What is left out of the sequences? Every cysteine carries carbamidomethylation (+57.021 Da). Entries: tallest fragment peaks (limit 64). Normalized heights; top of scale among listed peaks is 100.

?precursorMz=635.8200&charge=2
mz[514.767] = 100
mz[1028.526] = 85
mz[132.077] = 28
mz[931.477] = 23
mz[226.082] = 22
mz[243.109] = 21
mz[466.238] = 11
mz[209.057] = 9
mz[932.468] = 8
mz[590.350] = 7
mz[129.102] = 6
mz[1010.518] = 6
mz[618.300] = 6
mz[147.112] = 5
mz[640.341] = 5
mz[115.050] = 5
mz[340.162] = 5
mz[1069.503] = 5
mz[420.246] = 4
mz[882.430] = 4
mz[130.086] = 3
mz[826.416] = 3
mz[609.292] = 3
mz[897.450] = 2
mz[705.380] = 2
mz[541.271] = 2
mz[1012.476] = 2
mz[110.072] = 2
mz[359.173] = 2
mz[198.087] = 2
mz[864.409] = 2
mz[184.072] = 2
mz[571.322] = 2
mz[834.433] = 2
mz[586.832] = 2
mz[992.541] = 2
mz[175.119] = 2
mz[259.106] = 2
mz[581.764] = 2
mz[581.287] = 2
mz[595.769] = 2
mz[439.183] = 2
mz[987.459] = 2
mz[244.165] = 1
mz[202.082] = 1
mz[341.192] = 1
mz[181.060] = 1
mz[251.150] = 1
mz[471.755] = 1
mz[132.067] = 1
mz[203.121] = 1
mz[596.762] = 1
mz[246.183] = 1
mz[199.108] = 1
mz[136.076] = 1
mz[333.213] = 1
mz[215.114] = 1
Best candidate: NQPPEDGISSVK (confidence 99%)
PTMs: none
Elemental formula: C53H87N15O21
Calculated mass: 1269.6201 Da
Precursor error: +4.2 ppm
Backbone bonds with an ion: 8 of 11
Protein match: Mitotic checkpoint protein BUB3 (BUB3, O43684)
Position in protein: 10-21
Taxon: Homo sapiens
Identified fragments:
514.767 → y10 2+
1028.526 → y10
931.477 → y9
226.082 → b2-NH3
243.109 → b2
466.238 → y9 2+
590.350 → y6
129.102 → y1-H2O
1010.518 → y10-H2O
147.112 → y1
340.162 → b3
420.246 → y4
130.086 → y1-NH3
609.292 → internal-PPEDGI
705.380 → y7
439.183 → internal-PPED
246.183 → y2
333.213 → y3
215.114 → a2

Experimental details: The analysed material came from Homo sapiens. Dissociation method: HCD.